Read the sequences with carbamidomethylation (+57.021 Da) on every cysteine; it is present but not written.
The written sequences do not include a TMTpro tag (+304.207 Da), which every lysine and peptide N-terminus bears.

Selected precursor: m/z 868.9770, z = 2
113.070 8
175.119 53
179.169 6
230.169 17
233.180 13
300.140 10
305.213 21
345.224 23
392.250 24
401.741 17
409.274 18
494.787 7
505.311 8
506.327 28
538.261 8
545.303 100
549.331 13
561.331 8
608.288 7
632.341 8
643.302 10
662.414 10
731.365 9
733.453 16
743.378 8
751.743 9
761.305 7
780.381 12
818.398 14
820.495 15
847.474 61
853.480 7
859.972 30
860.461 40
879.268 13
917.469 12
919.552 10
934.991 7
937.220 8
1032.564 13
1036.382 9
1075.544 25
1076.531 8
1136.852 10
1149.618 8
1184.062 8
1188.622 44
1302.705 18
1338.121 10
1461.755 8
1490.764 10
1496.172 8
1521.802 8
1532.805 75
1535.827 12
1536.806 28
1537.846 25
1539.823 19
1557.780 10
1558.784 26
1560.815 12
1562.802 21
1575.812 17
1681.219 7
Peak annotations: 175.119 [y1] | 305.213 [tag ion] | 345.224 [y3] | 392.250 [b1] | 494.787 [b7-18^2+] | 545.303 [y5] | 549.331 [b2] | 632.341 [b10^2+] | 643.302 [y6-17] | 662.414 [b3] | 731.365 [y7] | 733.453 [b4] | 818.398 [y8] | 859.972 [prec-18^2+] | 860.461 [prec-17^2+] | 917.469 [y9] | 919.552 [b6] | 1075.544 [y11] | 1188.622 [y12]
Call: SR(cit)LASVSADAEVAR [probable, 90%]
Theoretical neutral mass: 1735.9389 Da
Precursor mass error: +0.3 ppm
Bonds covered: 11 of 13
Taxon: Homo sapiens
Residues whose order the peaks leave open: A8-D9, V12-A13

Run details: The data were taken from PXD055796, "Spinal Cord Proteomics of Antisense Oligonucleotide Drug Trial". The sample was obtained from Homo sapiens. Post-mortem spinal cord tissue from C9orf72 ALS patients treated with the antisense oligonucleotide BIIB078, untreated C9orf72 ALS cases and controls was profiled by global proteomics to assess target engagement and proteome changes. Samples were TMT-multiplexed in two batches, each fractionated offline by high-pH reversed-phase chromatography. Conditions of this sample: run type: fraction series; material: spinal cord tissue; extract: high-pH reversed-phase peptide fraction; fraction: 55. Digest: trypsin. Which instrument and fragmentation? Orbitrap Astral and HCD.